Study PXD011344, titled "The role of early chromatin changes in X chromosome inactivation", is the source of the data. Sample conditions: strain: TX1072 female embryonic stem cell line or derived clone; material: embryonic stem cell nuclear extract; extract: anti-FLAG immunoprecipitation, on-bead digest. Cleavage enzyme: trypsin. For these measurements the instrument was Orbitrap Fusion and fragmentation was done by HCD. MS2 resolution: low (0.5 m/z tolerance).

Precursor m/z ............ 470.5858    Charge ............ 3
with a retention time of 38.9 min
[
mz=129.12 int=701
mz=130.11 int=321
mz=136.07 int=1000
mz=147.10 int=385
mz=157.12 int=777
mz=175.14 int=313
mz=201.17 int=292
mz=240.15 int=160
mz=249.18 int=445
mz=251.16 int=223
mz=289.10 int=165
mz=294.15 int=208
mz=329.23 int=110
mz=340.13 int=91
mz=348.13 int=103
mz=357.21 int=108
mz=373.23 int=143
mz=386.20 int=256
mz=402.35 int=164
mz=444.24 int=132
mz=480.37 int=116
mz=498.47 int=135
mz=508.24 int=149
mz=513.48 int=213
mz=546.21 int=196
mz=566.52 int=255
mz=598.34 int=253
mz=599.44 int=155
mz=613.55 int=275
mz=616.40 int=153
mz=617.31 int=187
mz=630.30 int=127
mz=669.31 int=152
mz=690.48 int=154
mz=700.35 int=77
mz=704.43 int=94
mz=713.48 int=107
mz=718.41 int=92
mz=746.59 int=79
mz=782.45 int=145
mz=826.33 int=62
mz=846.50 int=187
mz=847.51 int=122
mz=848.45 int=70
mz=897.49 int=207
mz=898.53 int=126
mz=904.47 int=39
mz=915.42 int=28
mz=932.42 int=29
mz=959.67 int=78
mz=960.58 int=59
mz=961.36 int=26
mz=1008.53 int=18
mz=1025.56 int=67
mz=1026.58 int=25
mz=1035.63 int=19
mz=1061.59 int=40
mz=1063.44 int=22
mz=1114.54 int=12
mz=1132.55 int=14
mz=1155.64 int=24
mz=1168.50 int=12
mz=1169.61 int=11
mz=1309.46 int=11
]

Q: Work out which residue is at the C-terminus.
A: K (lysine).

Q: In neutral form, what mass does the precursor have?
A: M = (m/z − 1.00728) × 3 = 1408.736 Da.

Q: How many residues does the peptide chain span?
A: The peptide has 13 residues.

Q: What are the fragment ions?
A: 129.12 -> y1-H2O | 147.10 -> y1 | 157.12 -> a2 | 294.15 -> y2 | 357.21 -> a4 | 480.37 -> y4-H2O | 498.47 -> y4 | 513.48 -> y9^2+ or b5 | 613.55 -> y11^2+ | 669.31 -> y6 | 782.45 -> y7 | 897.49 -> y8 | 898.53 -> y8 13C | 1025.56 -> y9 | 1026.58 -> y9 13C

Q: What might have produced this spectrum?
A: AIAEKDLGNGFFK [very strong]

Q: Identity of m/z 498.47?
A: The annotation at m/z 498.47 is y4, which stands for the last 4 residues (GFFK), charge 1+.

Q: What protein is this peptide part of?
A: RNA polymerase II-associated protein 3 (Rpap3, Q9D706), residues 284 to 296.

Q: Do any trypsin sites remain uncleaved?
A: Missed cleavages: 1; C-terminal to K5.

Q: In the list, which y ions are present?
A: y1, y2, y4, y6, y7, y8, y9 and y11.